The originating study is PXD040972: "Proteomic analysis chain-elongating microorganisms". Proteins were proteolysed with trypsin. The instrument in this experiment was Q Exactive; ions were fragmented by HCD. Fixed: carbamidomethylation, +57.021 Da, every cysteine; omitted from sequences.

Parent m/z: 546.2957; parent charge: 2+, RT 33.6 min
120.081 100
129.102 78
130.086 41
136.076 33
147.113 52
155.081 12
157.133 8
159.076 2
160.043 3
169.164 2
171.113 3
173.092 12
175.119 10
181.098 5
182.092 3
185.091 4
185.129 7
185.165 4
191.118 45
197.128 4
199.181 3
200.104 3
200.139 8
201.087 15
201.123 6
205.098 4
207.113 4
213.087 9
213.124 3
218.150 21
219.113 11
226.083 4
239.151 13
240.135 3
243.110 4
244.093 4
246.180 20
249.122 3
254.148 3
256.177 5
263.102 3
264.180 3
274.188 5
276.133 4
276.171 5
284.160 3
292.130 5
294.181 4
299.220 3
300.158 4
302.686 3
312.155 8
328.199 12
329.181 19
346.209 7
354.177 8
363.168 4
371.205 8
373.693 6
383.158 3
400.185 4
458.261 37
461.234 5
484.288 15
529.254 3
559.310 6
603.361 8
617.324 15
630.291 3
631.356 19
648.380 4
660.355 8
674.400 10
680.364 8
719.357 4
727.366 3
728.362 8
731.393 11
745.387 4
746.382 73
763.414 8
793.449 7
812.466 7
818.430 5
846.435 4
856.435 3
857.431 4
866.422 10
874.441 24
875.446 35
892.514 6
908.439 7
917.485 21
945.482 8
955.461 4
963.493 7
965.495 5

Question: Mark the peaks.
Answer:
120.081 → Imm-F
129.102 → y1-H2O
130.086 → y1-NH3
147.113 → y1
200.104 → internal-QA
200.139 → y2-H2O
201.123 → y2-NH3
218.150 → y2
239.151 → b2-NH3
244.093 → internal-DQ
256.177 → b2
263.102 → internal-FD
328.199 → y3-H2O
329.181 → y3-NH3
346.209 → y3
354.177 → b3-NH3
371.205 → b3
373.693 → b6^2
461.234 → y4
484.288 → b4
603.361 → a5
631.356 → b5
746.382 → b6
856.435 → b7-H2O
874.441 → b7
917.485 → a8
945.482 → b8

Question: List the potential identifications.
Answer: VRDLFDQAK
ID confidence: 99%
Alternative assignments: none